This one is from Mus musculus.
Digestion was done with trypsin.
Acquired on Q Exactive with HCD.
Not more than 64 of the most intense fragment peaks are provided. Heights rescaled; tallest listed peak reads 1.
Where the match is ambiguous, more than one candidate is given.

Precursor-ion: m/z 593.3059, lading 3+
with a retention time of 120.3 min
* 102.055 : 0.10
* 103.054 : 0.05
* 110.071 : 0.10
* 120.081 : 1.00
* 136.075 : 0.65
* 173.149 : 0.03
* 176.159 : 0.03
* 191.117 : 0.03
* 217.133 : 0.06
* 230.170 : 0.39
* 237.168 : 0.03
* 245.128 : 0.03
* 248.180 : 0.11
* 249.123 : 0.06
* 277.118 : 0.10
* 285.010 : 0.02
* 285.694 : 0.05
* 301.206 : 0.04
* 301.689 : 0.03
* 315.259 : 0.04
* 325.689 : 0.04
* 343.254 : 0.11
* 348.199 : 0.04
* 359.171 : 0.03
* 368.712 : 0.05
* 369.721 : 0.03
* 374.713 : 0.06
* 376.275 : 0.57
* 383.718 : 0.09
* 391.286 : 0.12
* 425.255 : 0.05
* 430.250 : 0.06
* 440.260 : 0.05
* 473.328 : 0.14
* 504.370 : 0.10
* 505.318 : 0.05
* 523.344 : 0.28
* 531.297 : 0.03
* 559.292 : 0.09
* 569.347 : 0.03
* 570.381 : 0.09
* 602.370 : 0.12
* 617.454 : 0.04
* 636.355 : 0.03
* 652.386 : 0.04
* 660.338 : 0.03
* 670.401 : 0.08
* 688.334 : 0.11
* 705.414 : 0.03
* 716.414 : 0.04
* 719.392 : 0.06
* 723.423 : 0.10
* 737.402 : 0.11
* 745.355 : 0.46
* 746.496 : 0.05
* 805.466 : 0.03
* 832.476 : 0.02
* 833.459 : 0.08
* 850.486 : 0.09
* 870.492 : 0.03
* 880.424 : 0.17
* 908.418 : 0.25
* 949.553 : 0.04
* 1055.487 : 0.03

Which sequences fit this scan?
[+229.1629]-AEEEGYFEAFK[+229.1629]
Match probability: 99%

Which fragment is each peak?
imm. F 120.081, imm. Y 136.075, y_1 376.275, b_5 745.355, cleaved tag 230.170, y_2 523.344, b_6 908.418, a_6 880.424, b_4 688.334, y_4 723.423, imm. E 102.055, int. FE 277.118, b_3 559.292, b_2 430.250, int. FE-CO 249.123, b_1 301.206, a_3 531.297, y_4-H2O 705.414, a_4 660.338, b_7 1055.487, y_5 870.492